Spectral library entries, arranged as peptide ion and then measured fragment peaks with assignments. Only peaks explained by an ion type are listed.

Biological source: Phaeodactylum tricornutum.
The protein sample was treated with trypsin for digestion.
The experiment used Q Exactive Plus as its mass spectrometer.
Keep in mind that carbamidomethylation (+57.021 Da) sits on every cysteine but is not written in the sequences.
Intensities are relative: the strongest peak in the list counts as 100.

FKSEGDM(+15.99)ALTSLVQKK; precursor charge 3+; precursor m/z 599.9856
129.102 100 y1-H2O
130.086 18 y1-NH3
147.112 25 y1
275.208 11 y2
276.170 10 b2
386.241 6 y3-NH3
403.266 5 y3
406.165 5 b7^2
502.335 9 y4
615.422 3 y5
664.291 3 b6
702.447 16 y6
729.895 8 y14-CH4SO^2
761.897 8 y14^2
803.495 27 y7
818.365 5 b8-CH4SO
882.356 11 b8
916.578 9 y8
987.616 3 y9
Match confidence: firm

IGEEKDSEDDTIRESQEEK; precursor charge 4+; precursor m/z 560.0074
159.076 44 GE-CO internal
171.112 24 b2
187.071 66 GE internal
189.087 7 SE-CO internal
217.081 7 SE internal
241.081 12 EE-H2O internal
244.129 7 KD internal
258.144 70 y2-H2O
259.092 7 EE internal
276.154 52 y2
316.113 8 GEE internal
332.109 7 DSE internal
387.186 15 y3-H2O
405.198 8 y3
603.609 22 y15^3
617.797 31 y10^2
620.289 8 y5
646.621 10 y16^3
675.313 29 y11^2
708.643 76 y18^3
731.327 7 y6-H2O
739.829 16 y12^2
749.330 9 y6
783.350 58 y13^2
831.857 29 y14-H2O^2
840.860 100 y14^2
888.392 12 b8
895.901 9 y15-H2O^2
896.400 14 y15-NH3^2
904.911 35 y15^2
960.432 10 y16-H2O^2
960.920 5 y16-NH3^2
969.436 14 y16^2
1119.558 8 y9
1349.615 7 y11
Match confidence: firm

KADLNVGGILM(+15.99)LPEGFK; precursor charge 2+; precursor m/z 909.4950
129.102 50 y1-H2O
130.086 11 y1-NH3
143.117 8 GI-CO internal
147.112 23 y1
171.113 8 GI internal
183.149 10 LP-CO internal
199.107 11 PE-CO internal
211.144 12 LP internal
227.101 9 PE internal
228.134 10 LN internal
284.124 12 PEG internal
294.180 11 y2
297.155 9 b3-H2O
315.165 20 b3
351.202 28 y3
400.257 9 a4
428.254 10 b4
480.244 9 y4
525.265 26 b5-NH3
542.295 9 b5
559.287 8 y5-H2O
577.297 100 y5
613.371 15 a6
624.333 9 b6-NH3
641.365 21 b6
690.381 20 y6
773.416 11 y7-CH4SO
819.410 8 y7-H2O
837.417 10 y7
868.494 16 b9
877.497 42 precursor-CH4SO^2
950.504 13 y8
981.580 9 b10
1056.610 9 y10-CH4SO
1113.629 36 y11-CH4SO
1120.604 10 y10
1177.635 47 y11
1212.699 11 y12-CH4SO
1241.696 14 b12
1276.699 11 y12
1326.750 11 y13-CH4SO
1390.731 13 y13
Match confidence: firm

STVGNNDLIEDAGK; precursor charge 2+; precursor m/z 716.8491
129.102 44 y1-H2O
130.086 12 y1-NH3
147.112 21 y1
157.096 10 VG internal
161.091 49 a2
171.075 53 b2-H2O
172.069 9 GN internal
173.127 25 TV-CO internal
186.122 14 y2-H2O
189.086 76 b2
201.122 14 TV internal
204.133 55 y2
215.138 8 IE-CO internal
225.121 8 IE-H2O internal
230.076 10 ND internal
243.131 9 IE internal
270.143 61 b3-H2O
275.169 70 y3
327.166 9 b4-H2O
343.160 13 NDL internal
344.118 9 NND internal
345.176 9 b4
358.159 8 IED internal
390.196 63 y4
401.138 13 GNND internal
457.199 7 NNDL internal
501.228 24 y5-H2O
519.238 100 y5
632.321 71 y6
745.404 49 y7
860.430 32 y8
957.445 7 y9-NH3
974.472 31 y9
1088.514 19 y10
1128.509 21 y11-NH3
1145.536 97 y11
1244.602 16 y12
Match confidence: firm

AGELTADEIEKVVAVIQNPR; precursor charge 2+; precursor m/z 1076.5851
158.092 30 y1-NH3
175.118 94 y1
258.108 55 b3
272.170 43 y2
300.154 19 GEL internal
371.193 32 b4
514.273 37 y4
627.359 66 y5
726.423 38 y6
787.350 40 b8
797.466 72 y7
896.528 100 y8
995.611 74 y9
996.609 79 y9 13C
1068.076 18 precursor-NH3^2
1068.571 33 precursor-NH3^2 13C
1123.710 55 y10
1252.742 63 y11
Match confidence: firm